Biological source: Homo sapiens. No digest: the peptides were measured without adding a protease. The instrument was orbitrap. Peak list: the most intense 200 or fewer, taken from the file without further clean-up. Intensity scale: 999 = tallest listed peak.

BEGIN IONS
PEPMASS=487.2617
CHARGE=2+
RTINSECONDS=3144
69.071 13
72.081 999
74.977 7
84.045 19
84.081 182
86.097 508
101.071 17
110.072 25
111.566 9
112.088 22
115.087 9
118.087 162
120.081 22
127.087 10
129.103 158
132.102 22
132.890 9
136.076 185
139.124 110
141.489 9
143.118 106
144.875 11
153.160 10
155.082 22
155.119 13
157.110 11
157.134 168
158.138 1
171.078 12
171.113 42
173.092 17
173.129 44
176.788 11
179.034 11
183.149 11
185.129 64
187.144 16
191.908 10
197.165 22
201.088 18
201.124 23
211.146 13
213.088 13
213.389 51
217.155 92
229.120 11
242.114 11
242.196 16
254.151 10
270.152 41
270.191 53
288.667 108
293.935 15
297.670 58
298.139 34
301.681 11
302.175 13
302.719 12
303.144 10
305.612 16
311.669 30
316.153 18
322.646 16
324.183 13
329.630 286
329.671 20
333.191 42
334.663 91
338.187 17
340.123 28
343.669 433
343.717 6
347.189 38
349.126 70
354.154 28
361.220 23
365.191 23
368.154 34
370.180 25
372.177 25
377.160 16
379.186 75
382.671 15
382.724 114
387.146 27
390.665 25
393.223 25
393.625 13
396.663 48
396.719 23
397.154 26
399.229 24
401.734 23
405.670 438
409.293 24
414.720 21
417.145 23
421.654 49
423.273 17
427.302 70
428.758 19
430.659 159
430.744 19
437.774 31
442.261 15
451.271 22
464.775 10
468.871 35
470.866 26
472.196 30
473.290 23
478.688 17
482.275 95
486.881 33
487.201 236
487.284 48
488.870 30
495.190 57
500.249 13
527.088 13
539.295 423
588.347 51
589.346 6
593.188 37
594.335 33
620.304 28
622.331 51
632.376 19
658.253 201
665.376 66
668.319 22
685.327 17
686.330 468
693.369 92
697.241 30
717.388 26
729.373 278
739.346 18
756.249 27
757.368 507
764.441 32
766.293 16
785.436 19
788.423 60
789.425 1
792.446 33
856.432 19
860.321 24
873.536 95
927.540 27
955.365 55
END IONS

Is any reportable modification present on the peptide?
Yes, it bears oxidation on M6.

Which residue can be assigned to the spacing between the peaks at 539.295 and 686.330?
Observed difference: 147.035. Matching residue: methionine (M) with oxidation. Residue mass: 147.035.

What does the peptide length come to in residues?
A total of 9 residues.

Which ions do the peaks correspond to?
118.087 -> y_1 +V, 217.155 -> y_2 +V, 270.191 -> b_2 +RL, 482.275 -> b_4 +PD, 539.295 -> b_5 +G, 270.152 -> b_5^2+, 686.330 -> b_6 +M(+15.99), 343.669 -> b_6^2+, 757.368 -> b_7 +A, 379.186 -> b_7^2+, 856.432 -> b_8 +V, 622.331 -> b_6-CH4SO, 668.319 -> b_6-H2O, 334.663 -> b_6-H2O^2+, 693.369 -> b_7-CH4SO, 370.180 -> b_7-H2O^2+, 242.196 -> a_2, 729.373 -> a_7, 143.118 -> int AV-CO, 171.113 -> int AV, 183.149 -> int LP-CO, 211.146 -> int LP, 213.088 -> int PD, 417.145 -> int PDGM(+15.99), 72.081 -> imm V, 86.097 -> imm L/I, 112.088 -> imm R-NH3

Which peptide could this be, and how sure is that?
RLPDGM(+15.99)AVV (0.99)

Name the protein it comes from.
Neuron navigator 2 (NAV2, Q8IVL1), residues 921 to 929.

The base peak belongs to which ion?
The annotation at m/z 72.081 is imm V, which stands for the immonium ion of valine.